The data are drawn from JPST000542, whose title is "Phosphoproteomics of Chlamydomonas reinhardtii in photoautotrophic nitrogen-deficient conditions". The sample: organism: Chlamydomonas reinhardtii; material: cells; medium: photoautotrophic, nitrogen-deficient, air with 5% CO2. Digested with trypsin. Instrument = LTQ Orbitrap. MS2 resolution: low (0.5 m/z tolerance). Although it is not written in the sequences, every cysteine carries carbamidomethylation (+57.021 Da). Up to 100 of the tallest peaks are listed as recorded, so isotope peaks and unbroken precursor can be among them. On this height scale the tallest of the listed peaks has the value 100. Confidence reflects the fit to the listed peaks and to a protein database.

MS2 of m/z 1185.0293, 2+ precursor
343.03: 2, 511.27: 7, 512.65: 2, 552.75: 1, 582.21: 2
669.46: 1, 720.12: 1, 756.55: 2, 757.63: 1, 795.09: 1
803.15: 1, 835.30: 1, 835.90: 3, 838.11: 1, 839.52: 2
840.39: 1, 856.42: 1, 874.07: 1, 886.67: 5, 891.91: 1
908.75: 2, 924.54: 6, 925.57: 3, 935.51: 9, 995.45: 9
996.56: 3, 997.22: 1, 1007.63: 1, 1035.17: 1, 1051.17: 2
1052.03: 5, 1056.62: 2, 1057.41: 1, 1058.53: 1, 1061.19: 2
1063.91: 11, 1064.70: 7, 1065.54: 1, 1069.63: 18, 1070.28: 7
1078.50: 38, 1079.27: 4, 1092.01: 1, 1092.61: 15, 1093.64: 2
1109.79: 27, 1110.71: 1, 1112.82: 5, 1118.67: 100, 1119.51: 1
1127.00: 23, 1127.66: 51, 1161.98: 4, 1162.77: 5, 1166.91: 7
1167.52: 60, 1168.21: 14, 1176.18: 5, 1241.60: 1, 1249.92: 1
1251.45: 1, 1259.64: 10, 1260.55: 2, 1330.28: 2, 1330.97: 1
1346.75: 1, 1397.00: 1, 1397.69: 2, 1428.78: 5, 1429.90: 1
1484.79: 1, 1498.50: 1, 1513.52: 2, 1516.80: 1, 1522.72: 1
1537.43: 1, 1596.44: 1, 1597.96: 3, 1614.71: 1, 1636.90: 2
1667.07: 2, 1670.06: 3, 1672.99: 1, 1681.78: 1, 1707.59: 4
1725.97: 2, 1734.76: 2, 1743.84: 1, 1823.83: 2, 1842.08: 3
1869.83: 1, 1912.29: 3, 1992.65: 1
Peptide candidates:
  QELESLRSS[Phospho]S[Phospho]PAPASSAPAPAR, 0.50
  QELESLRS[Phospho]SS[Phospho]PAPASSAPAPAR, 0.40
Localization is not certain.
Neutral mass: 2368.044 Da
Labelled peaks under the best match:
1092.61	y(12)
1259.64	y(13)
995.45	y(11)
935.51	y(18)(2+)
511.27	y(5)
924.54	y(10)
886.67	y(18)-H3PO4(2+)
1176.18	precursor-H2O(2+)
996.56	y(11) isotope
582.21	y(6)
1093.64	y(12) isotope
756.55	y(8)
757.63	y(8) isotope